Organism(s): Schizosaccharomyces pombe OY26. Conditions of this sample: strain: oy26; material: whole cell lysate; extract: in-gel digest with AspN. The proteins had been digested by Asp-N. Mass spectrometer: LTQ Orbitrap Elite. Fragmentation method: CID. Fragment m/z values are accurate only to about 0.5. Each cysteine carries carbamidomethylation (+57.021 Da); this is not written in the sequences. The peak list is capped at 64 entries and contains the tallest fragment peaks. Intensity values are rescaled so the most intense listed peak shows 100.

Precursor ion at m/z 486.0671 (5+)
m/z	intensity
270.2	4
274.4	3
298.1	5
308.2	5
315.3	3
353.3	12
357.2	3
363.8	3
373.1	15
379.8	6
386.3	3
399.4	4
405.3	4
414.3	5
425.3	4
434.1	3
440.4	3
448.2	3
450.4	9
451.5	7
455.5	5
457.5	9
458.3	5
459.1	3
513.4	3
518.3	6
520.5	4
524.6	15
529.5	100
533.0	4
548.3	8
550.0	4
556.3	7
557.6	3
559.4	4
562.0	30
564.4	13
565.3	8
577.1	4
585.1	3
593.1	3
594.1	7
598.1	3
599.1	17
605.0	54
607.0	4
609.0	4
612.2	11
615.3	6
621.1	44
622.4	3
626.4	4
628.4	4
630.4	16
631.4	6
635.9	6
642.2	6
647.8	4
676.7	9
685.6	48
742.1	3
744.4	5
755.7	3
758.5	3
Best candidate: DKELEEIRNLEIWKAGEVVR
Certainty: 0.99
Monoisotopic mass: 2425.2965 Da
Matched intensity: 51%
Taxon: Schizosaccharomyces pombe
Precursor neutral mass: 2425.299 Da
Peak labels: {"373.1": "b3 or y3", "457.5": "b11 3+", "529.5": "y9 2+", "559.4": "y5", "562.0": "y14 3+", "564.4": "b9 2+", "605.0": "y15 3+", "615.3": "b5", "621.1": "b10 2+", "630.4": "y6", "631.4": "y6 M+1", "676.7": "b11-H2O 2+ or b11-NH3 2+", "744.4": "b6", "758.5": "y7"}